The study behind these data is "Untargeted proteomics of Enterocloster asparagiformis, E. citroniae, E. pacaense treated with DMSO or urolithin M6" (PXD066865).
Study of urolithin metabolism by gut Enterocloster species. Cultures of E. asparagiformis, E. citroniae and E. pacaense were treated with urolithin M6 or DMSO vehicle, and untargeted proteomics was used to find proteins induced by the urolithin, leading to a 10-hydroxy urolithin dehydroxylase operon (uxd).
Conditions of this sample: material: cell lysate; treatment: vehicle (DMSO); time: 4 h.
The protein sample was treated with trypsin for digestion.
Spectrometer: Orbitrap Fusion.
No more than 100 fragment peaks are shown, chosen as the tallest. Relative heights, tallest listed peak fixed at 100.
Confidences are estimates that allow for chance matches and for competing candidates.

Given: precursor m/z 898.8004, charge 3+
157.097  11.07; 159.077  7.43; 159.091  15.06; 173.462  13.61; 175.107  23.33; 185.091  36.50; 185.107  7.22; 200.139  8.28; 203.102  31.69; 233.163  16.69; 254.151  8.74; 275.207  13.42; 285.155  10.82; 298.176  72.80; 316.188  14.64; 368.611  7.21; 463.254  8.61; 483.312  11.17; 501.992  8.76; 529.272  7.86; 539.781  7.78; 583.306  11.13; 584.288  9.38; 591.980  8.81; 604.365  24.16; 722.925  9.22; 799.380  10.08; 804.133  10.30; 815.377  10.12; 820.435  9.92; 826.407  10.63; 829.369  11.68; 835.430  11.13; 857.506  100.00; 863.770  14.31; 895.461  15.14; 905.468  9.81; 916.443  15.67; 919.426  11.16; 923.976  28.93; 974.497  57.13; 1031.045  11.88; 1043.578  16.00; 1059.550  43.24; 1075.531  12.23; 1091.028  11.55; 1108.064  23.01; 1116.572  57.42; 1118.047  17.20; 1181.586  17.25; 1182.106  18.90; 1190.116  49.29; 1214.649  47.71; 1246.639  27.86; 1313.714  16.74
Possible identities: {"TTLFNGLTGSNQFVGNWPGVTVEKK": "secure"}
PTMs: none; Mass error: -0.7 ppm; Bond coverage: 14 of 24; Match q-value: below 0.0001; Order not shown by the fragments: S10-F13, G15-N16, P18-V20, T21-E23
Labelled peaks:
157.10 → internal-VG
159.08 → internal-TG
159.09 → Imm-W
175.11 → a(2)
185.09 → b(2)-18
203.10 → b(2)
254.15 → internal-PGV
275.21 → y(2)
285.16 → internal-NGL
298.18 → b(3)-18
316.19 → b(3)
463.25 → b(4)
583.31 → internal-PGVTVE
604.37 → y(5)
857.51 → y(8)
895.46 → y(16)^2
905.47 → b(9)
923.98 → y(17)^2
974.50 → y(18)^2
1031.05 → y(19)^2
1043.58 → y(9)
1059.55 → y(20)^2
1108.06 → y(21)-17^2
1116.57 → y(21)^2
1181.59 → y(22)-17^2
1190.12 → y(22)^2
1214.65 → y(11)
1246.64 → y(23)^2
1313.71 → y(12)